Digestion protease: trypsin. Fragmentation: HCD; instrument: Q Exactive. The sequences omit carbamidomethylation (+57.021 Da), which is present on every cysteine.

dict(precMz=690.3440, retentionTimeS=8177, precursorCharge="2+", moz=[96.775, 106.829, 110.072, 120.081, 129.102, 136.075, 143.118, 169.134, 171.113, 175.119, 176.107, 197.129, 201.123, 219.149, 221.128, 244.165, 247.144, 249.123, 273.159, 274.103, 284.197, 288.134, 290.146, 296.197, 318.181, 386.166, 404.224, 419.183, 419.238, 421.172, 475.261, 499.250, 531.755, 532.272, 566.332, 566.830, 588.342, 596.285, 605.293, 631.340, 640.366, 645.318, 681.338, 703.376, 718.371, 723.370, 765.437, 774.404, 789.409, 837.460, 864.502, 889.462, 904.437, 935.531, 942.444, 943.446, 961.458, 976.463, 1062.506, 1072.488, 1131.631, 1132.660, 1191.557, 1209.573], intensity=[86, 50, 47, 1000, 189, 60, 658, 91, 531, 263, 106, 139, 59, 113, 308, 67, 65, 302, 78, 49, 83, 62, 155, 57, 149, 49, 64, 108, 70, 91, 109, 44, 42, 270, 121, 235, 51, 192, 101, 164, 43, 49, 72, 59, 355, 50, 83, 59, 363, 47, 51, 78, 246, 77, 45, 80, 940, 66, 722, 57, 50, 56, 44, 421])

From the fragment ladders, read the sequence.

A precursor at m/z 690.3440 with charge 2+ means a neutral mass of 1378.673 Da.

The y series goes from the C-terminus, and its starting value is water plus a proton (19.018):
y1 175.119: +156.101 = R
y2 290.146: +115.027 = D
y4 532.272: +242.126 = a mass that would fit E + L/I, or K + N
y5 631.340: +99.068 = V
y6 718.371: +87.031 = S
y7 789.409: +71.038 = A
y8 904.437: +115.028 = D
y9 961.458: +57.021 = G
y10 1062.506: +101.048 = T
y11 1209.573: +147.067 = F
Spacing between the final y ion and MH+: 170.11 = a mass that would fit A + V, or G + L/I

b ladder, read from the N-terminal end, beginning with a proton (1.007):
b2 171.113: +170.106 = a mass that would fit A + V, or G + L/I
b3 318.181: +147.068 = F

Partial sequence: <gap 170.106>FTGDASV<gap 242.126>DR.

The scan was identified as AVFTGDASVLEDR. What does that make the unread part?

170.106 Da is AV, whose residues add up to 170.106.
242.126 Da is LE, whose residues add up to 242.127.
Whole peptide: calculated 1378.673 Da, measured 1378.673.

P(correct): 99%
Fragment matches: [(120.081, "Imm-F"), (143.118, "a2+"), (171.113, "b2+"), (175.119, "y1+"), (219.149, "int. VF-CO"), (221.128, "int. FT-CO"), (247.144, "int. VF"), (249.123, "int. FT"), (274.103, "int. TGD"), (290.146, "y2+"), (318.181, "b3+"), (421.172, "int. FTGD"), (531.755, "y10++"), (532.272, "y4+"), (596.285, "y11-H2O++"), (605.293, "y11++"), (631.340, "y5+"), (681.338, "prec-H2O++"), (718.371, "y6+"), (789.409, "y7+"), (904.437, "y8+"), (943.446, "y9-H2O+"), (961.458, "y9+"), (1062.506, "y10+"), (1191.557, "y11-H2O+"), (1209.573, "y11+")]